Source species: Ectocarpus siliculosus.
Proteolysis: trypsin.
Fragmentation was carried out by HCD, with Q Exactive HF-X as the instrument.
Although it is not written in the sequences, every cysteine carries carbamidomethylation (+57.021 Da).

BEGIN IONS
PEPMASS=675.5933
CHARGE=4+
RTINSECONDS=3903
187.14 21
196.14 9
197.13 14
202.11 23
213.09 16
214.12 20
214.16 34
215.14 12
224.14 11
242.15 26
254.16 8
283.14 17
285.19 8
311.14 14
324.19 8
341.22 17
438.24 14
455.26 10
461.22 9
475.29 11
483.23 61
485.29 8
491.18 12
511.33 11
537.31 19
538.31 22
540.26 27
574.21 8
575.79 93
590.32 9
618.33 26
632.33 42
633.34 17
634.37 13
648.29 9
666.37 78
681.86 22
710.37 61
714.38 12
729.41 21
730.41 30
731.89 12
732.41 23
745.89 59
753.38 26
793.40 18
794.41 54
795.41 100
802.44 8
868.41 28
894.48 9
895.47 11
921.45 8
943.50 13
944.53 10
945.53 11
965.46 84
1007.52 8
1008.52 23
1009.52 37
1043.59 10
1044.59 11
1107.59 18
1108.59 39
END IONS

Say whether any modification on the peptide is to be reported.
No reportable modification.

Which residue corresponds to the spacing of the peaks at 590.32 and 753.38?
gap=163.06; residue=tyrosine (Y); residue mass=163.06

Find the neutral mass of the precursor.
In daltons, 2698.344, from (m/z − 1.00728) × 4.

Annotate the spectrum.
- 475.29: y4
- 590.32: y5 +D
- 753.38: y6 +Y
- 868.41: y7 +D
- 965.46: y8 +P
- 483.23: y8^2
- 215.14: b2 +TI
- 540.26: b10^2
- 575.79: b11^2 +A
- 632.33: b12^2 +I
- 681.86: b13^2 +V
- 710.37: b14^2 +G
- 745.89: b15^2 +A
- 802.44: b16^2 +L
- 197.13: b2-H2O
- 187.14: a2
- 242.15: int. GAL
- 341.22: int. AIVG
- 491.18: int. PDYD

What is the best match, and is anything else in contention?
TIVAYHEAGHAIVGALMPDYDTVQK (0.99)

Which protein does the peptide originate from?
FtsH protease (FTSH, D8LBE1), residues 525 to 549.

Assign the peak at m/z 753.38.
The ion observed at m/z 753.38 is y6. It represents the last 6 residues (YDTVQK), charge 1+.

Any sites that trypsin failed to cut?
Zero.

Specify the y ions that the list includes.
y4, y5, y6, y7 and y8.